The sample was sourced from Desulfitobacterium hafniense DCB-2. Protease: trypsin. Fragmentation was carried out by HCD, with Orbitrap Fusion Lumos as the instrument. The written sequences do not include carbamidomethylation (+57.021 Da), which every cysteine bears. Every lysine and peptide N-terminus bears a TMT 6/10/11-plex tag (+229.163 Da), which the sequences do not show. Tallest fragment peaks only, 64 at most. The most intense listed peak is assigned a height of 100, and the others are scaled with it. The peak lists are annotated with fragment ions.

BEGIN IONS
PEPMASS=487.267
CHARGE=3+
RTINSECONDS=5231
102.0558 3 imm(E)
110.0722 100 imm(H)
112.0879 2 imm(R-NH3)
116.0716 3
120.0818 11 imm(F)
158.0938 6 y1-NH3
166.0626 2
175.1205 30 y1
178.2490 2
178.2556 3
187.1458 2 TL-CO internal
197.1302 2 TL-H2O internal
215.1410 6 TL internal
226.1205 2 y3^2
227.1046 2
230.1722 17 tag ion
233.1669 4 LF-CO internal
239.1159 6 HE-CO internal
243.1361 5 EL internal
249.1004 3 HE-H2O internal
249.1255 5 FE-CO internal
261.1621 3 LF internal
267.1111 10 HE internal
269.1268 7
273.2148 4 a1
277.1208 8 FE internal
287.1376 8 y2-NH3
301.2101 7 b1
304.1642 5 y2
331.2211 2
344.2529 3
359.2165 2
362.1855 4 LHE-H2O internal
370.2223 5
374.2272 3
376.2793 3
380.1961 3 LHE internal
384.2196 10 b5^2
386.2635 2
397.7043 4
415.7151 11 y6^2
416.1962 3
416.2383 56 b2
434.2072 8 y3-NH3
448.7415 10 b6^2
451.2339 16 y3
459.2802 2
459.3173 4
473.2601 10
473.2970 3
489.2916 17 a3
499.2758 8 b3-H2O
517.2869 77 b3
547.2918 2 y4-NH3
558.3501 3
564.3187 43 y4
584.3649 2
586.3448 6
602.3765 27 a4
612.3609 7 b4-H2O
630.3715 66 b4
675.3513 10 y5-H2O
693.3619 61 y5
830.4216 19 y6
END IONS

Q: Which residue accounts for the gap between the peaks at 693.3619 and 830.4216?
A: Subtraction gives 137.0597, which matches the residue mass of histidine (H) (137.0589).

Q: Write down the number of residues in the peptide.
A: Residues: 10.

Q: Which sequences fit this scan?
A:
1. ADTLHELFER (0.99)

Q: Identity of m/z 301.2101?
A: Ion b1 is the peak at m/z 301.2101: the first residue (A), charge 1+.

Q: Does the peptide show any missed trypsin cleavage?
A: No missed sites.